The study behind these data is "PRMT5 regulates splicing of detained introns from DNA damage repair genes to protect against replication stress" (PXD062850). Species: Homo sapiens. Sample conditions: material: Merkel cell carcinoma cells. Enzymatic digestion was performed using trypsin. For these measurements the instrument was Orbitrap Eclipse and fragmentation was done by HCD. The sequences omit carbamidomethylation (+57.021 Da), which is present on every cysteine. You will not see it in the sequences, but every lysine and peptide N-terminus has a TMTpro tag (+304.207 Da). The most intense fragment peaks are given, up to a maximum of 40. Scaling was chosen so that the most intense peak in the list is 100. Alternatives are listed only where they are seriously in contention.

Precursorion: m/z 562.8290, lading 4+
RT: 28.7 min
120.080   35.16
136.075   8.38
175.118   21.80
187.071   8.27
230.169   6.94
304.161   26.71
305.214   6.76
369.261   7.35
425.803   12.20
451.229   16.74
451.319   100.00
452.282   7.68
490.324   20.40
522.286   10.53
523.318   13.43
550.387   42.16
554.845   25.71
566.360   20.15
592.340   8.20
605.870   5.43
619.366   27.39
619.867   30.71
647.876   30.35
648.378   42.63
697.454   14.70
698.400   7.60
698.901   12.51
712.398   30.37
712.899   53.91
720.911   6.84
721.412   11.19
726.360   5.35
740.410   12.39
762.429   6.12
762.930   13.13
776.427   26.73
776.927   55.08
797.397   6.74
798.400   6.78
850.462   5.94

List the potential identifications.
1. KLEEEGEQFVK, 0.99

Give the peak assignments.
120.080 (imm(F)), 187.071 (int EG), 305.214 (cleaved tag), 369.261 (b1++), 425.803 (b2++), 451.319 (y1), 490.324 (b3++), 550.387 (y2), 554.845 (b4++), 619.366 (b5++), 619.867 (b5++ isotope), 647.876 (b6++), 648.378 (b6++ isotope), 697.454 (y3), 712.398 (b7++), 776.427 (b8++)

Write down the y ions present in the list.
y1, y2 and y3.

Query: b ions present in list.
b1, b2, b3, b4, b5, b6, b7 and b8.